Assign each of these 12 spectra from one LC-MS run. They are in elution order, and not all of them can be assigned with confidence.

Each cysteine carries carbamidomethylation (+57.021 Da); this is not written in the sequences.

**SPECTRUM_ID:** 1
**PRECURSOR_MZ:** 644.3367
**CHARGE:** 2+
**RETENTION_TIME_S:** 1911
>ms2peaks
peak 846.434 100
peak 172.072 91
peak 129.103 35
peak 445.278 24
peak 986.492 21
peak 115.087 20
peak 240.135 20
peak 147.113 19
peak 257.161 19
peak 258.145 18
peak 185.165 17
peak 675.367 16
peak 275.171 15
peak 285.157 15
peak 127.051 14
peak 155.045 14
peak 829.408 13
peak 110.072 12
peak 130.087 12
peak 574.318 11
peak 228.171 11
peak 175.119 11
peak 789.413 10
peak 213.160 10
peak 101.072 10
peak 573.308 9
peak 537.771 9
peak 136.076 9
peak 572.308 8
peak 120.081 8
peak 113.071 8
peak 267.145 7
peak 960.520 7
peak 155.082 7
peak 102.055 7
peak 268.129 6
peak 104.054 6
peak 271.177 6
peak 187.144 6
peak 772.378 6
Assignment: GNLR(+0.98)GNTEGLQK
Confidence: 99%
PTMs: citrullination on R4
Mass error: +0.8 ppm
Share of listed intensity explained: 71%
Protein match: Apolipoprotein A-IV (APOA4, P06727)
Residues: 276-287
Species: Homo sapiens
Order not shown by the fragments: G1-N2, G9-L10
Fragment annotation: 101.072 -> imm. Q; 102.055 -> imm. E; 129.103 -> y1-H2O; 130.087 -> y1-NH3; 147.113 -> y1; 155.045 -> b2-NH3; 172.072 -> b2; 257.161 -> a3; 258.145 -> y2-NH3; 267.145 -> b3-H2O; 268.129 -> b3-NH3; 271.177 -> internal LR(+0.98); 275.171 -> y2; 285.157 -> b3; 445.278 -> y4; 574.318 -> y5; 675.367 -> y6; 772.378 -> y7-NH3; 789.413 -> y7; 829.408 -> y8-NH3; 846.434 -> y8; 986.492 -> y9-NH3

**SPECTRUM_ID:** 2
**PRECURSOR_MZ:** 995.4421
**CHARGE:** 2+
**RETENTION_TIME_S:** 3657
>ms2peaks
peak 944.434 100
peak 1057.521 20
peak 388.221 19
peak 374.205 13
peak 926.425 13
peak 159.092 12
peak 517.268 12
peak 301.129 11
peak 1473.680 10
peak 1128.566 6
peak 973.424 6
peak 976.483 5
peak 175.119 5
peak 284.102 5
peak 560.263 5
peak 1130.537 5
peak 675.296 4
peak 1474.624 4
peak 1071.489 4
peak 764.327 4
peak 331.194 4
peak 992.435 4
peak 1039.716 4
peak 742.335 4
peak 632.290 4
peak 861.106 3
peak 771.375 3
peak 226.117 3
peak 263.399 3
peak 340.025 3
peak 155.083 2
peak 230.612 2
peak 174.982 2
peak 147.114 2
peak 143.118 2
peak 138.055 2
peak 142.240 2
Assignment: WNNTGCQALPSQDEGPSK picked at isotope +1
Confidence: 80%
Alternatives: WNN(+0.98)TGCQALPSQDEGPSK (confidence 10%)
A deamidated peptide is hard to tell from a heavier isotope of the unmodified one.
Protein match: Polymeric immunoglobulin receptor (PIGR, P01833)
Residues: 498-515
Species: Homo sapiens
Fragment annotation under the best match: 147.114 -> y1; 155.083 -> internal GP; 159.092 -> imm. W; 284.102 -> b2-NH3; 301.129 -> b2; 331.194 -> y3; 388.221 -> y4; 517.268 -> y5; 632.290 -> y6; 742.335 -> y7-H2O; 926.425 -> y9-H2O; 944.434 -> y9; 1057.521 -> y10; 1128.566 -> y11; 1473.680 -> y14

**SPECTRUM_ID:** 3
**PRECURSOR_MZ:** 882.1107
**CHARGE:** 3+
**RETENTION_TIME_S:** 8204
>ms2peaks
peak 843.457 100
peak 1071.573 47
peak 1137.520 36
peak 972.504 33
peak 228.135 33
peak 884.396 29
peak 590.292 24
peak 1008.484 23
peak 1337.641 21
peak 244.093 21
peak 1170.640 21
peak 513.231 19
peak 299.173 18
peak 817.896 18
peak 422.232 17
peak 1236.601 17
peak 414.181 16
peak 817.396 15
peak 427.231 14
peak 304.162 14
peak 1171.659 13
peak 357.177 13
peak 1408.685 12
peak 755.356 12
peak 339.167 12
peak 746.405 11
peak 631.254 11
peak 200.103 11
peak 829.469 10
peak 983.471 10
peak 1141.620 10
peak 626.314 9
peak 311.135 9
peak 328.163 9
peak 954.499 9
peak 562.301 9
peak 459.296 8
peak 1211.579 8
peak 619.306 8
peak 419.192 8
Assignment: VQAQYPGVCINNEVVEPSAEQIAK picked at isotope +1
Confidence: 90%
PTMs: only the fixed ones
Share of listed intensity explained: 58%
Protein match: Histamine N-methyltransferase (HNMT, P50135)
Residues: 74-97
Species: Homo sapiens
Order not shown by the fragments: V1-Q2, P6-E13, S18-E20, Q21-K24
Fragment annotation: 200.103 -> internal QA; 228.135 -> b2; 244.093 -> internal NE; 299.173 -> b3; 328.163 -> internal QAQ; 414.181 -> internal PGVC; 422.232 -> y8 2+; 427.231 -> b4; 459.296 -> y4; 513.231 -> internal PSAEQ; 562.301 -> a5; 590.292 -> b5; 626.314 -> internal PSAEQI; 746.405 -> y7; 843.457 -> y8; 954.499 -> y9-H2O; 972.504 -> y9; 1071.573 -> y10; 1170.640 -> y11

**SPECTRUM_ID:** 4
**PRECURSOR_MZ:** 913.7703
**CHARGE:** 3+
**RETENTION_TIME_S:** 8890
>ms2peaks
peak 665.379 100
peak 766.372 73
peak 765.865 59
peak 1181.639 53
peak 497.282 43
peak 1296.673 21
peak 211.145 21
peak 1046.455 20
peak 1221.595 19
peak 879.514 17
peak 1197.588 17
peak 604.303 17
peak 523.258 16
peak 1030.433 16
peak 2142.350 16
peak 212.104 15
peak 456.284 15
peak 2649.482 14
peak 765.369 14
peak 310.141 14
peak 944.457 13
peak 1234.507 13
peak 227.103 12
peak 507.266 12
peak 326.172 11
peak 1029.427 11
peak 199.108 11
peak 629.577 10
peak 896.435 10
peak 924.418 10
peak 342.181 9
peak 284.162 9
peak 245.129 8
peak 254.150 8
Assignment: QNAHFSTMEWPIDGGTSLTPAPPQR picked at isotope +1
Confidence: 60%
Alternatives: QN(+0.98)AHFSTMEWPIDGGTSLTPAPPQR (confidence 25%); Q(+0.98)NAHFSTMEWPIDGGTSLTPAPPQR (confidence 5%)
Protein match: LLGL scribble cell polarity complex component 2 (LLGL2, Q6P1M3)
Residues: 411-435
Species: Homo sapiens
Fragment annotation under the best match: 326.172 -> internal PID; 497.282 -> y4; 665.379 -> y6; 879.514 -> y8; 1029.427 -> b9-NH3; 1030.433 -> b9-NH3 13C; 1046.455 -> b9; 1181.639 -> y12; 1296.673 -> y13

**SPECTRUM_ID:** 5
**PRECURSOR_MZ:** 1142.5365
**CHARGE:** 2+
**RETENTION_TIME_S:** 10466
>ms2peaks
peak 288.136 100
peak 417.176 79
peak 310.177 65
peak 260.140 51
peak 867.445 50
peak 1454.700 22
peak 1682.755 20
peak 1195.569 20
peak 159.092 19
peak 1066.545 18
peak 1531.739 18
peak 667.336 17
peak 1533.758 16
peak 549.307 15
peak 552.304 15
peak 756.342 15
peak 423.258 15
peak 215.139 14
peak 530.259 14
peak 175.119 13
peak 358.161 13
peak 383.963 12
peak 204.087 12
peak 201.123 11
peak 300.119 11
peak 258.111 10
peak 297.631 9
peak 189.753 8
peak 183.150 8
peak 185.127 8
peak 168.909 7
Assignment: TWELANNMQEAQSIDEIYK picked at isotope +1
Confidence: 90%
PTMs: none
Share of listed intensity explained: 76%
Protein match: COP9 signalosome complex subunit 5 (COPS5, Q92905)
Residues: 12-30
Species: Homo sapiens
Order not shown by the fragments: T1-W2, M8-Q9, A11-Q12, S13-I14, Y18-K19
Fragment annotation: 159.092 -> imm. W; 185.127 -> internal LA; 201.123 -> internal SI; 260.140 -> a2; 288.136 -> b2; 310.177 -> y2; 358.161 -> internal IDE; 417.176 -> b3; 423.258 -> y3; 530.259 -> b4; 552.304 -> y4; 667.336 -> y5; 867.445 -> y7; 1066.545 -> y9; 1195.569 -> y10; 1454.700 -> y12; 1682.755 -> y14

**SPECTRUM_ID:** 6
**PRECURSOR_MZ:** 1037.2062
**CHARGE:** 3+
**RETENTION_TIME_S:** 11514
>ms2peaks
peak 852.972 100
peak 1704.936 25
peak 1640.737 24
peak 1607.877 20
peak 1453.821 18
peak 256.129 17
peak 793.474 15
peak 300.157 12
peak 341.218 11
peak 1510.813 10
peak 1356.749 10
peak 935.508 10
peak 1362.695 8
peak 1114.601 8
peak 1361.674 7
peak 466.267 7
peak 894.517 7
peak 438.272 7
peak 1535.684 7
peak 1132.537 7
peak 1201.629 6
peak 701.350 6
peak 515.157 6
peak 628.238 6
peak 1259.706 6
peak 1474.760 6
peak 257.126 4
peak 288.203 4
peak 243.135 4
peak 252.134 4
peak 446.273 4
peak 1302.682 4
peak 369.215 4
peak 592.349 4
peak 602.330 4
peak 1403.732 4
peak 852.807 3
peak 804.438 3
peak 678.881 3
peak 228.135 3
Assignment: ADIVQQLLQQGASPNAATTSGYTPLHLSAR picked at isotope +1
Confidence: 15%
Alternatives: ADIVQQLLQQGASPN(+0.98)AATTSGYTPLHLSAR (confidence 15%); ADIVQQ(+0.98)LLQQGASPNAATTSGYTPLHLSAR (confidence 15%); ADIVQ(+0.98)QLLQQGASPNAATTSGYTPLHLSAR (confidence 15%); other (confidence 40%)
Fragment annotation under the best match: 300.157 -> b3; 446.273 -> y4; 793.474 -> y7; 894.517 -> y8; 1114.601 -> y10; 1201.629 -> y11; 1302.682 -> y12; 1403.732 -> y13; 1474.760 -> y14

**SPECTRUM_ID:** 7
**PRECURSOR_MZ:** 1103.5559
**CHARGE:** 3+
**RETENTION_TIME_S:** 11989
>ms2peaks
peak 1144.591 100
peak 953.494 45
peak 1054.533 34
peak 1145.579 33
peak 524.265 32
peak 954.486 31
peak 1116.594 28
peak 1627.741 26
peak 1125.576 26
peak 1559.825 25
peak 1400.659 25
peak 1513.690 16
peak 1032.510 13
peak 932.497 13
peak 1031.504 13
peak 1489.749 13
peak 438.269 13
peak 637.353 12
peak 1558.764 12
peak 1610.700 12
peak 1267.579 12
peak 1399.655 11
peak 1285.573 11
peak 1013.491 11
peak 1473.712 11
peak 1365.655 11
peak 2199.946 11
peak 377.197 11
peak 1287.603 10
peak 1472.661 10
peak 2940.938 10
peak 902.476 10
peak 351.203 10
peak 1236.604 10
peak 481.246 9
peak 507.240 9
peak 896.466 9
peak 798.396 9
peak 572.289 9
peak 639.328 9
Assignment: AIYHSLGMTGIPIINVNNNCATGSTALFMAR picked at isotope +1
Confidence: 90%
PTMs: only the fixed ones
Share of listed intensity explained: 63%
Protein match: Sterol carrier protein 2 (SCP2, P22307)
Residues: 75-105
Species: Homo sapiens
Order not shown by the fragments: A1-S5, L6-G10, P12-V16, N19-C20, S24-A26, M29-R31
Fragment annotation: 377.197 -> y3; 507.240 -> y4-NH3; 524.265 -> y4; 572.289 -> b5; 637.353 -> y5; 896.466 -> y8; 953.494 -> y9; 1013.491 -> b10-H2O; 1031.504 -> b10; 1032.510 -> b10 13C; 1054.533 -> y10; 1116.594 -> a11; 1125.576 -> y11; 1144.591 -> b11; 1399.655 -> y13; 1400.659 -> y13 13C; 1513.690 -> y14; 1558.764 -> b30-NH3 2+; 1610.700 -> y15-NH3; 1627.741 -> y15

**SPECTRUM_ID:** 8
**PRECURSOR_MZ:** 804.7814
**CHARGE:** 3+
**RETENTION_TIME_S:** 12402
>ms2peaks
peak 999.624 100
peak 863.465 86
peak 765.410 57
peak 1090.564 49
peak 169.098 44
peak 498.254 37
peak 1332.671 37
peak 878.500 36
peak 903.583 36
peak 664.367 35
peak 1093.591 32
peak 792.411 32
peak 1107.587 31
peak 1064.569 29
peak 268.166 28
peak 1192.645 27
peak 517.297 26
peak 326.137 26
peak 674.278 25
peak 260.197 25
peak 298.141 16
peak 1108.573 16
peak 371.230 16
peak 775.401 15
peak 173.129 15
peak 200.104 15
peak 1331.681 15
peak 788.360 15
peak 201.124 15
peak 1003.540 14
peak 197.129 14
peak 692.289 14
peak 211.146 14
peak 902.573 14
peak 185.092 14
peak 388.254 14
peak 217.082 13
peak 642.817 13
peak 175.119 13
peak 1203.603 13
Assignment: APVPASELLASGVLSR(+0.98)AQFEQLK
Confidence: 85%
Alternatives: APVPASELLASGVLSRAQFEQLK picked at isotope +1 (confidence 10%); APVPASELLASGVLSRAQ(+0.98)FEQLK (confidence 5%)
PTMs: citrullination on R16
Mass error: +6.8 ppm
Share of listed intensity explained: 62%
Protein match: Plectin (PLEC, Q15149)
Residues: 3447-3469
Species: Homo sapiens
Order not shown by the fragments: A1-P2, P4-L8, A10-G12, S15-R16, A17-Q18, L22-K23
Fragment annotation under the best match: 169.098 -> b2; 173.129 -> internal LS-CO; 197.129 -> internal PV; 200.104 -> internal AQ; 201.124 -> internal LS; 217.082 -> internal SE; 260.197 -> y2; 268.166 -> b3; 371.230 -> y3-NH3; 388.254 -> y3; 498.254 -> internal PASEL; 517.297 -> y4; 664.367 -> y5; 765.410 -> b8; 775.401 -> y6-NH3; 863.465 -> y7; 878.500 -> b9; 1003.540 -> y8-NH3; 1064.569 -> y20-NH3 2+; 1090.564 -> y9-NH3; 1093.591 -> b12; 1107.587 -> y9; 1192.645 -> b13

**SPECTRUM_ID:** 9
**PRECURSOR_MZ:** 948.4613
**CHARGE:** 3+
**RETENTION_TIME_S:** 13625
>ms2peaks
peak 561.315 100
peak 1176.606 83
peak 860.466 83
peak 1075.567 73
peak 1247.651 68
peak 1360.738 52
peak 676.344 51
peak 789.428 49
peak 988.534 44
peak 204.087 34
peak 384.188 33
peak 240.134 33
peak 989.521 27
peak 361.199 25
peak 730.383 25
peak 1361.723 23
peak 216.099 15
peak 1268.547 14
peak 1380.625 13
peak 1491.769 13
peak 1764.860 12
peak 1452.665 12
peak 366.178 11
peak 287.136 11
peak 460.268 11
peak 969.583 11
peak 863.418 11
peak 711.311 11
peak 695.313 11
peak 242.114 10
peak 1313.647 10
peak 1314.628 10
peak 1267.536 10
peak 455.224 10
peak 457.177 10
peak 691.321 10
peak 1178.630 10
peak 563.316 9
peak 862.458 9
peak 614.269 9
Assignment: SGAPAAGSDQVHSWMLATSQALDTVWR picked at isotope +1
Confidence: 90%
PTMs: none
Share of listed intensity explained: 65%
Protein match: Inactive ubiquitin thioesterase OTULINL (OTULINL, Q9NUU6)
Residues: 16-42
Species: Homo sapiens
Order not shown by the fragments: S1-A3, P4-A5, G7-W14, T18-S19, W26-R27
Fragment annotation: 216.099 -> b3; 240.134 -> internal APA; 287.136 -> internal SQA; 361.199 -> y2; 366.178 -> b5-H2O; 384.188 -> b5; 455.224 -> b6; 460.268 -> y3; 561.315 -> y4; 676.344 -> y5; 789.428 -> y6; 860.466 -> y7; 988.534 -> y8; 1176.606 -> y10; 1247.651 -> y11; 1360.738 -> y12; 1491.769 -> y13

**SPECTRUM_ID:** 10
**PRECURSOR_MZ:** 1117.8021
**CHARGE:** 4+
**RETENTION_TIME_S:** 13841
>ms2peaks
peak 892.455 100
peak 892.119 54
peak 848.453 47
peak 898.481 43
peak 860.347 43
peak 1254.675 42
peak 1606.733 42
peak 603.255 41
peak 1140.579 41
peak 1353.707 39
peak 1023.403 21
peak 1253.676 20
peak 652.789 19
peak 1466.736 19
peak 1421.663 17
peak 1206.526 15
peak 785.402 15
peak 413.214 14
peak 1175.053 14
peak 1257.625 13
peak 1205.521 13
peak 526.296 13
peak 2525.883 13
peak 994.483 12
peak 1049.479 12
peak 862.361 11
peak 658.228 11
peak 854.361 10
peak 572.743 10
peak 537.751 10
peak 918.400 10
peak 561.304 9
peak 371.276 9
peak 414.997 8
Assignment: NLGKVGSKCCKHPEAKRMPCAEDYLSVVLNQLCVLHEK
Confidence: 60%
Alternatives: other (confidence 40%)
Fragment annotation: 413.214 -> y3; 526.296 -> y4; 785.402 -> y6; 892.119 -> y22 3+; 892.455 -> y22 3+ 13C; 898.481 -> y7; 1140.579 -> y9; 1253.676 -> y10; 1466.736 -> b13

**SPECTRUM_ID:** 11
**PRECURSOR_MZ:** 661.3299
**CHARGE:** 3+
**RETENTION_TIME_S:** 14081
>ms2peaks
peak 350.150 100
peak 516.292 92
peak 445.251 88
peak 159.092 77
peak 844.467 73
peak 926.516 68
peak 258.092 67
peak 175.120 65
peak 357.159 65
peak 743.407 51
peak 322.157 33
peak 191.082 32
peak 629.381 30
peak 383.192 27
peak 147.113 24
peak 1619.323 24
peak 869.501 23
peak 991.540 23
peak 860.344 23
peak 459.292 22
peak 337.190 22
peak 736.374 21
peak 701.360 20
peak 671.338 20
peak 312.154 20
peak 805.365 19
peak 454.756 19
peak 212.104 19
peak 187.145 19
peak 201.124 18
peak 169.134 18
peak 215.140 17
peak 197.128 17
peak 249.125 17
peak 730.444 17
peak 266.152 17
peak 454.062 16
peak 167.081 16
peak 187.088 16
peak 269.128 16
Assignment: YWVPCVWFTNLAAQAR
Confidence: 99%
PTMs: only the fixed ones
Mass error: +0.5 ppm
Share of listed intensity explained: 61%
Protein match: Bestrophin-4 (BEST4, Q8NFU0)
Residues: 181-196
Species: Homo sapiens
Order not shown by the fragments: Y1-W2, V3-V6, A13-A15
Fragment annotation: 159.092 -> imm. W; 169.134 -> internal VP-CO; 175.120 -> y1; 197.128 -> internal VP; 249.125 -> internal FT; 258.092 -> internal PC; 322.157 -> a2; 350.150 -> b2; 357.159 -> internal VPC; 445.251 -> y4; 516.292 -> y5; 629.381 -> y6; 743.407 -> y7; 805.365 -> b6; 844.467 -> y8; 991.540 -> y9

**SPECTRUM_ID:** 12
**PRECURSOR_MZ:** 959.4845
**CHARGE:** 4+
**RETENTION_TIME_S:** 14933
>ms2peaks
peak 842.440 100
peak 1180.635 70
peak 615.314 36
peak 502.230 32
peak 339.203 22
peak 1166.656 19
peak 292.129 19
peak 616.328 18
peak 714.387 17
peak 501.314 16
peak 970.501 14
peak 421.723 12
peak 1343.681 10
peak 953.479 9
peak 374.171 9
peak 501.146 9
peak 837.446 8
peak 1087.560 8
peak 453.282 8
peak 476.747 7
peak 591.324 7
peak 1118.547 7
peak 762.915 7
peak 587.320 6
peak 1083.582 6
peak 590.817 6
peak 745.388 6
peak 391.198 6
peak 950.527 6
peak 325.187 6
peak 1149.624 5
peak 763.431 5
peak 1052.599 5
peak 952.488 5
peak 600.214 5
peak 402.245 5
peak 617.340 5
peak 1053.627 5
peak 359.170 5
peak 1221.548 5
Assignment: (-17.03)-QVYQIVKPLNPNFCFLQCTSAYPLQPEDVNLR
Confidence: 90%
PTMs: cyclisation to pyroglutamate on the N-terminus
Mass error: +4.7 ppm
Share of listed intensity explained: 85%
Protein match: N-acetylneuraminate-9-phosphate synthase (NANS, Q9NR45)
Residues: 167-198
Species: Homo sapiens
Order not shown by the fragments: Q1-Y3, K7-N10, P11-F13, C14-A21, E27-D28, N30-R32
Fragment annotation: 292.129 -> internal YQ; 325.187 -> internal PLN; 339.203 -> internal PLQ; 359.170 -> internal PNF; 374.171 -> b3; 391.198 -> internal VYQ; 402.245 -> y3; 421.723 -> y7 2+; 453.282 -> internal KPLN; 476.747 -> y8-H2O 2+; 501.314 -> y4; 502.230 -> b4; 587.320 -> a5; 590.817 -> y10 2+; 591.324 -> y10 2+ 13C; 615.314 -> b5; 714.387 -> b6; 745.388 -> y6; 762.915 -> b13 2+; 842.440 -> y7; 952.488 -> y8-H2O; 953.479 -> y8-NH3; 970.501 -> y8; 1083.582 -> y9; 1149.624 -> b10-NH3; 1166.656 -> b10; 1180.635 -> y10; 1343.681 -> y11

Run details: The sample is from Homo sapiens. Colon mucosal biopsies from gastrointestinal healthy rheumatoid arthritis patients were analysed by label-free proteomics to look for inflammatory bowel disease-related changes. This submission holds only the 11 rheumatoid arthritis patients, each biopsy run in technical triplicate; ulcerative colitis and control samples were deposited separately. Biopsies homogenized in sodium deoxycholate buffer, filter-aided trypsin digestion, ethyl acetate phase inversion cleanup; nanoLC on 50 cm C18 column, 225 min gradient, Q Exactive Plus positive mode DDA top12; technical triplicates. Sample conditions: material: colon mucosa biopsy; clinical group: rheumatoid arthritis, gastrointestinal healthy; method: label-free LC-MS/MS, Q Exactive Plus, positive DDA. Enzymatic digestion was performed using trypsin. Fragmentation: HCD.